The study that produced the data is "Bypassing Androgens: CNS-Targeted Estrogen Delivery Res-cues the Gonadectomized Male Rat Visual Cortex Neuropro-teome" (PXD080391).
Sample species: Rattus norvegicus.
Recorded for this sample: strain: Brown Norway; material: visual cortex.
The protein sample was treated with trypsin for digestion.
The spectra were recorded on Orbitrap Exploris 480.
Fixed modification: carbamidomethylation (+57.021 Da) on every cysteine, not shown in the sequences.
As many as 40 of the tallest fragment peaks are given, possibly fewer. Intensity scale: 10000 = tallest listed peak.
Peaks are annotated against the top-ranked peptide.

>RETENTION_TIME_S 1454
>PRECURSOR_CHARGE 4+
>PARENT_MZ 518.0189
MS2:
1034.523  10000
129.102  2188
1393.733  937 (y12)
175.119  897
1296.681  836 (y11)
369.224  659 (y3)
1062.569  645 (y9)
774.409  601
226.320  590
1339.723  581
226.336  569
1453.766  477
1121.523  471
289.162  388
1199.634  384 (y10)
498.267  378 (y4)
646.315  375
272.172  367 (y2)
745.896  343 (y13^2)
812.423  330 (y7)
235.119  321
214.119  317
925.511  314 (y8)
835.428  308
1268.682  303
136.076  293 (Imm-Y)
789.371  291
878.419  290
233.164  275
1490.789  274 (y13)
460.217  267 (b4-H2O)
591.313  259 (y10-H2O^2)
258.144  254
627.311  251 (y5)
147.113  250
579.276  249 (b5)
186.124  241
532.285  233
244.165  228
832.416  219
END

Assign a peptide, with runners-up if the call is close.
{"EGKYTPPPHHLGKEEPRP": 0.99}

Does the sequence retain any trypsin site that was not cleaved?
2 altogether: after K3 and K13.

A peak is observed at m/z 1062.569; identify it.
m/z 1062.569 represents y9, namely the last 9 residues (HLGKEEPRP), charge 1+.

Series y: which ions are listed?
y2, y3, y4, y5, y7, y8, y9, y10, y11, y12 and y13.

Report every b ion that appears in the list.
b5.